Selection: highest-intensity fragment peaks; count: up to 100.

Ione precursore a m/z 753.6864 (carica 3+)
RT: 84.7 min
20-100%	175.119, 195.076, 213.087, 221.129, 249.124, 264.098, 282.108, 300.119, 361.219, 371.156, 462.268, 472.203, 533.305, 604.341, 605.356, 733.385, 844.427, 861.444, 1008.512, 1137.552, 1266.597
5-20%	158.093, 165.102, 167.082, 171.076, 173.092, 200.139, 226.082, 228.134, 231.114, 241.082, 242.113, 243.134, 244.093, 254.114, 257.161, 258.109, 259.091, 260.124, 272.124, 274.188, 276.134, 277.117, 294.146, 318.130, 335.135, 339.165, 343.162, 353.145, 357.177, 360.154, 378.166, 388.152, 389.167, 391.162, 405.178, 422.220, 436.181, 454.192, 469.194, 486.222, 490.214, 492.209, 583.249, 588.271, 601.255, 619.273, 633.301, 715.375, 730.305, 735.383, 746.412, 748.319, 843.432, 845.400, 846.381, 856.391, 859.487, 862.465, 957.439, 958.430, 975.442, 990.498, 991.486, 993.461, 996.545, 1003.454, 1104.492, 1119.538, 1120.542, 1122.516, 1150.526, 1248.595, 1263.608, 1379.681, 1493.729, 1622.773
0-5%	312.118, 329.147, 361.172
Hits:
1. (ac)-STSATFENLEEFQEAATSVR (very strong, 99%)
PTMs: acetylation on the N-terminus; Error: +1.5 ppm; Intensity explained: 76%; Bonds covered: 17 of 19; Source protein: Coactosin-like protein (DPMN_149713, A0A9D4J1C8); Position in protein: 2-21; Organism: Dreissena polymorpha; Neutral mass: 2258.037 Da; Order taken from the database: S1-S3
Peak labels:
- y(1)-NH3, 158.09
- internal-AT, 173.09
- y(1), 175.12
- internal-NL-CO, 200.14
- b(2)-H2O, 213.09
- internal-TF-CO, 221.13
- internal-EN-H2O, 226.08
- internal-NL, 228.13
- internal-TF-H2O, 231.11
- internal-EE-H2O, 241.08
- internal-TSA-H2O, 242.11
- internal-LE, 243.13
- internal-EN, 244.09
- internal-TF, 249.12
- internal-EAA-H2O, 254.11
- y(2)-NH3, 257.16
- internal-QE, 258.11
- internal-EE, 259.09
- internal-TSA, 260.12
- internal-EAA, 272.12
- y(2), 274.19
- internal-FQ, 276.13
- internal-FE, 277.12
- b(3)-H2O, 300.12
- b(3), 318.13
- internal-QEA, 329.15
- internal-ENL-H2O, 339.17
- internal-ENL, 357.18
- internal-TFE-H2O, 360.15
- a(4), 361.17
- y(3), 361.22
- b(4)-H2O, 371.16
- internal-TFE, 378.17
- b(4), 389.17
- internal-FEN, 391.16
- internal-EFQ, 405.18
- y(8)-H2O++, 422.22
- y(4), 462.27
- b(5)-H2O, 472.20
- internal-ENLE, 486.22
- b(5), 490.21
- internal-TFEN, 492.21
- y(5), 533.31
- y(6), 604.34
- b(6)-H2O, 619.27
- y(7)-H2O, 715.38
- y(7), 733.39
- b(7)-H2O, 748.32
- y(8)-H2O, 843.43
- y(8), 861.44
- b(9)-H2O, 975.44
- y(9)-H2O, 990.50
- y(9)-NH3, 991.49
- b(9), 993.46
- y(9), 1008.51
- b(10)-H2O, 1104.49
- y(10)-H2O, 1119.54
- y(10)-H2O iso1, 1120.54
- y(10), 1137.55
- y(11)-H2O, 1248.60
- y(11), 1266.60
- y(12), 1379.68
- y(13), 1493.73
- y(14), 1622.77
Likely also present: RQQDAQEFFLHLLSELER (3+), giving b(7) 856.39, y(7) 859.49, y(8) 996.55, b(8) 1003.45, b(9) 1150.53, b(10) 1263.61

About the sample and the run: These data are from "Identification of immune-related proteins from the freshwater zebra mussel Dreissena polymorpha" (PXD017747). The sample analysed here came from Dreissena polymorpha. Digestion of the proteins employed trypsin. Instrument of acquisition: Q Exactive HF.